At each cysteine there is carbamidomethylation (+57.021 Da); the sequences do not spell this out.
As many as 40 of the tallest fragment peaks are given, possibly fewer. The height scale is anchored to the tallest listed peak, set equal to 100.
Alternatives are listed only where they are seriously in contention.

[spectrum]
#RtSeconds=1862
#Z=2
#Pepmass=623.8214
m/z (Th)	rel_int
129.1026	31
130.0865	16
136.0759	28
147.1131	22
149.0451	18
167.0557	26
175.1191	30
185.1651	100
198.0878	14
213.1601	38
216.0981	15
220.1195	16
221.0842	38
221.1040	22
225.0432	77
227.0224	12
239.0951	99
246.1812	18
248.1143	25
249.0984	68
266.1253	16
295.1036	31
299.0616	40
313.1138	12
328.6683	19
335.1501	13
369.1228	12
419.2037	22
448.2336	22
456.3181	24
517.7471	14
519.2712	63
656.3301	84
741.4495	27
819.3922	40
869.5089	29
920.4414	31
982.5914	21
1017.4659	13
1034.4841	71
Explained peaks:
175.12 y1 +R
335.15 y2 +C
448.23 y3 +L
519.27 y4 +A
656.33 y5 +H
328.67 y5++
819.39 y6 +Y
920.44 y7 +T
1034.48 y8 +N
517.75 y8++
213.16 b2 +LV
1017.47 y8-NH3
185.17 a2
198.09 int. NT-H2O
216.10 int. NT
136.08 Y immonium
Likeliest peptide: LVNTYHALCR
Confidence: 0.99
Formula: C54H87N17O15S
Precursor mass error: -0.5 ppm
Backbone bonds with an ion: 8 of 9
Observed mass: 1245.628 Da
Order not shown by the fragments: L1-V2
Likely co-fragmented peptide: QHIGAPTSPIVK/2 at m/z 624.36, with y1 147.11, y2 246.18, b2 266.13, y4 456.32, y7 741.45, y9 869.51, y10 982.59

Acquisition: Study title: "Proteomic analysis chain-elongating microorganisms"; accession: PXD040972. Conditions of this sample: organism: Clostridium kluyveri-dominated enrichment culture; material: cell pellet; medium: mineral medium. Proteins were proteolysed with trypsin. For these measurements the instrument was Q Exactive and fragmentation was done by HCD.